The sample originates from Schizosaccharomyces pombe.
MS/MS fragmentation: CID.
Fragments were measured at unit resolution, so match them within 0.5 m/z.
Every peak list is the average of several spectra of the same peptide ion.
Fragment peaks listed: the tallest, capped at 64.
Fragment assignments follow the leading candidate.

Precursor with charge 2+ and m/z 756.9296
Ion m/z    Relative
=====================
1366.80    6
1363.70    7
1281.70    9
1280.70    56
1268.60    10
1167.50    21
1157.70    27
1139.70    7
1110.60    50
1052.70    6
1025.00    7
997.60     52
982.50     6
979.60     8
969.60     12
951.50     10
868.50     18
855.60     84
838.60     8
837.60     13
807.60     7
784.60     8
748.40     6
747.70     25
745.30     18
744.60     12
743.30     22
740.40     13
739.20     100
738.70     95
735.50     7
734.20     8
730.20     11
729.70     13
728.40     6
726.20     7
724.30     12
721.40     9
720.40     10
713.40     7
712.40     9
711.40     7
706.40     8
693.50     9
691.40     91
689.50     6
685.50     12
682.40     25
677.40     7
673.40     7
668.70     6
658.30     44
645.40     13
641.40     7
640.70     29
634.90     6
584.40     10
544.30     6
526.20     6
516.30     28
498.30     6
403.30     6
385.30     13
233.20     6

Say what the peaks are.
- y2, 233.20
- y4, 403.30
- y5, 516.30
- y6, 645.40
- y8, 855.60
- y9, 969.60
- y11, 1157.70
- b5, 544.30
- b6, 658.30
- b8, 868.50
- b9, 997.60
- b10, 1110.60
- b11, 1167.50
- b12, 1280.70
- y4-18, 385.30
- y5-18, 498.30
- y8-18, 837.60
- y9-18, 951.50
- y10-18, 1052.70
- y12-18, 1268.60
- b5-18, 526.20
- b6-17, 641.40
- b9-18, 979.60
- b13-18, 1363.70
- y8-18 iso1, 838.60
- b12 iso1, 1281.70

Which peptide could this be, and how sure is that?
ILESTNPLELGLTI - firm